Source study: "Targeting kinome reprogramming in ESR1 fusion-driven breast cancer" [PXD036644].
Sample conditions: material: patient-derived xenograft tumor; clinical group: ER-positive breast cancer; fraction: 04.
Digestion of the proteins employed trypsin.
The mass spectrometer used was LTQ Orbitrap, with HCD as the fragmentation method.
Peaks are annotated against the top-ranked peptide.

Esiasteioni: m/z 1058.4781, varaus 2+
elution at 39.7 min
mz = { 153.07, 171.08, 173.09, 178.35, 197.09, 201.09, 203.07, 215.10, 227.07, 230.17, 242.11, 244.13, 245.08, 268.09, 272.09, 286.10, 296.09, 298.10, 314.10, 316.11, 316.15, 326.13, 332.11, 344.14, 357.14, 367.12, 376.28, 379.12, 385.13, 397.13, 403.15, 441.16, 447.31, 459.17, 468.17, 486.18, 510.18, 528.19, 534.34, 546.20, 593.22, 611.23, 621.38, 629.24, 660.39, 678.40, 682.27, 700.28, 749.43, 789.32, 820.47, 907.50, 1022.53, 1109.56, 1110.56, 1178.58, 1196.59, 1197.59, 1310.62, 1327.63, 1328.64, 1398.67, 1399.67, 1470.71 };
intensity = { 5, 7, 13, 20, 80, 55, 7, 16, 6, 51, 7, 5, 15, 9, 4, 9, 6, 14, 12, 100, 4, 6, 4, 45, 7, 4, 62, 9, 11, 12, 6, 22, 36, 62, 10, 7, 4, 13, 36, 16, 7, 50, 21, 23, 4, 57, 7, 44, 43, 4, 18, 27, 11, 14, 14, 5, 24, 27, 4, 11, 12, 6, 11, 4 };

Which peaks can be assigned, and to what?
376.28 → y1 +K(+229.16)
447.31 → y2 +A
534.34 → y3 +S
621.38 → y4 +S
678.40 → y5 +G
749.43 → y6 +A
820.47 → y7 +A
907.50 → y8 +S
1022.53 → y9 +D
1109.56 → y10 +S
1196.59 → y11 +S
1327.63 → y12 +M
1398.67 → y13 +A
215.10 → b2 +(+42.01)-TA
344.14 → b3 +E
459.17 → b4 +D
546.20 → b5 +S
789.32 → b8 +TAA
660.39 → y5-H2O
1178.58 → y11-H2O
197.09 → b2-H2O
326.13 → b3-H2O
441.16 → b4-H2O
528.19 → b5-H2O
629.24 → b6-H2O
700.28 → b7-H2O
316.15 → a3
173.09 → TA internal
201.09 → AE internal
203.07 → DS internal
227.07 → ED-H2O internal
244.13 → TAA internal
245.08 → ED internal
298.10 → AED-H2O internal
314.10 → EDS-H2O internal
316.11 → AED internal
332.11 → EDS internal
403.15 → AEDS internal
230.17 → tag ion
1110.56 → y10 13C
1197.59 → y11 13C
1328.64 → y12 13C

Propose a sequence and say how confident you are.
{"(+42.01)-TAEDSTAAMSSDSAAGSSAK(+229.16)": "very strong"}

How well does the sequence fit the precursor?
The theoretical m/z is 1058.4811, which gives an error of -2.8 ppm.

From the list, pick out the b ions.
b2, b3, b4, b5 and b8.